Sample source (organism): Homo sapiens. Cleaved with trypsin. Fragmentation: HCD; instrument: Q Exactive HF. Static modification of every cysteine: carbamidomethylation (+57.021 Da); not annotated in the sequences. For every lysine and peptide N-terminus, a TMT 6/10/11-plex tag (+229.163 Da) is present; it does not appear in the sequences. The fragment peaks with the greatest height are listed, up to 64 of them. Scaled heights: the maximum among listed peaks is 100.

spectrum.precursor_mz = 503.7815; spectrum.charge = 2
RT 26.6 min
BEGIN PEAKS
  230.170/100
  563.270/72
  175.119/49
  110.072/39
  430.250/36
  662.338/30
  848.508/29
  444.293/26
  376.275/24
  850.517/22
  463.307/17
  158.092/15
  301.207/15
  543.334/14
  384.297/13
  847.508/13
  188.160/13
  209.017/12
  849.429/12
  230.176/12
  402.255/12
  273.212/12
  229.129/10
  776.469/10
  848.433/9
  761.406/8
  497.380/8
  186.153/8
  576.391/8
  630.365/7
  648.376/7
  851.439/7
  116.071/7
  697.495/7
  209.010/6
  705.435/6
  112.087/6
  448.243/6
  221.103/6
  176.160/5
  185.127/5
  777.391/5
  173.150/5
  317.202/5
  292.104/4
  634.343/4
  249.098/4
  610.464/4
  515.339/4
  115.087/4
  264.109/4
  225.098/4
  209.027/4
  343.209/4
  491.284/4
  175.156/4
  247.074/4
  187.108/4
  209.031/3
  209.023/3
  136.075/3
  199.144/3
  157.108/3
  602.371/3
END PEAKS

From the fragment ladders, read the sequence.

The precursor at m/z 503.7815 with charge 2+ has a neutral mass of 1005.548 Da.

b ions: N-terminus first, starting mass one proton (1.007):
b1 317.202: +316.195 = S with the terminal +229.16
b2 448.243: +131.041 = M
b3 563.270: +115.027 = D
b4 662.338: +99.068 = V
b5 761.406: +99.068 = V
Interval from the last b ion to the full peptide (MH+ less H2O): 227.14 = a gap that could be A + R, or L/I + N, or Q + V

The steps fix SMDVV[227.14 Da], where a mass stands for residues that they leave open.

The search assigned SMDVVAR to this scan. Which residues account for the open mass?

AR accounts for the 227.14 gap (calc. 227.138).
Calculated mass 1005.548 Da; observed 1005.548 Da.

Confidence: 98%
Fragment annotation:
230.170: tag ion
563.270: b3+
175.119: y1+
662.338: b4+
444.293: y4+
158.092: y1-NH3+
229.129: y2-NH3+
761.406: b5+
112.087: immonium R-NH3
448.243: b2+
317.202: b1+
634.343: a4+
157.108: y1-H2O+